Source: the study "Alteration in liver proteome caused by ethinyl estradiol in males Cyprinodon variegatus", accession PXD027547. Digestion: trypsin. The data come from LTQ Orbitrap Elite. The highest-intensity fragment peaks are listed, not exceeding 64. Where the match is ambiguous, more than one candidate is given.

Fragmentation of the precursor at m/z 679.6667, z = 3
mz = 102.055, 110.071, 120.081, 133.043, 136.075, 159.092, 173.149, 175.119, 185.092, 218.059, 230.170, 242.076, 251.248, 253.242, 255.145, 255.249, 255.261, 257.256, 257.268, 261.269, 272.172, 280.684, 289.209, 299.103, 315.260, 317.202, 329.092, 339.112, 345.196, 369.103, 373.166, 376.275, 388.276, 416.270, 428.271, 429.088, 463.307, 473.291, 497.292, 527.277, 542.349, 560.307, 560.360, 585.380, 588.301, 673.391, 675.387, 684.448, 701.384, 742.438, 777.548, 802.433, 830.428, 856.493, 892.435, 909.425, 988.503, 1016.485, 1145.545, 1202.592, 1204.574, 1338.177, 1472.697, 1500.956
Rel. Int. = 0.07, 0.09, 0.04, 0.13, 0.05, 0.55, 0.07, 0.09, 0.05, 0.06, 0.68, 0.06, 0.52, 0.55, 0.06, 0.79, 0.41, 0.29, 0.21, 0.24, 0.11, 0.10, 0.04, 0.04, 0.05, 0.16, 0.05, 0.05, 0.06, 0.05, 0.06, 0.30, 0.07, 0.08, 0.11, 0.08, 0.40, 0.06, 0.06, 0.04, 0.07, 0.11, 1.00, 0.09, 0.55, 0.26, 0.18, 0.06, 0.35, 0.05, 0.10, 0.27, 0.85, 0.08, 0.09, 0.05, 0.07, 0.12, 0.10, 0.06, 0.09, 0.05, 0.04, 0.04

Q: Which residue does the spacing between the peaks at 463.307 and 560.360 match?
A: With a residue mass of 97.053, proline (P) matches the gap of 97.053.

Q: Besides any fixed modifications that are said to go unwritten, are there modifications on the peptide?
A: Yes, this peptide carries a TMT 6/10/11-plex tag on the N-terminus, carbamidomethylation on C3, carbamidomethylation on C9 and a TMT 6/10/11-plex tag on K13.

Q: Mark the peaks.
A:
560.36 y3+
830.43 b5+
230.17 cleaved tag
159.09 W immonium
588.30 b3+
463.31 y2+
701.38 b4+
376.28 y1+
802.43 a5+
673.39 a4+
675.39 y4+
133.04 C(cam) immonium
428.27 b2+
560.31 a3+
272.17 y3-NH3++
280.68 y3++
1145.55 b7+
892.44 y6+
542.35 y3-H2O+
102.06 E immonium
218.06 int GC[Carbamidomethyl]
185.09 int PS

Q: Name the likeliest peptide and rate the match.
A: [TMT6plex]-PTC[Carbamidomethyl]IEWEGC[Carbamidomethyl]DPSK[TMT6plex]
Probability: 0.99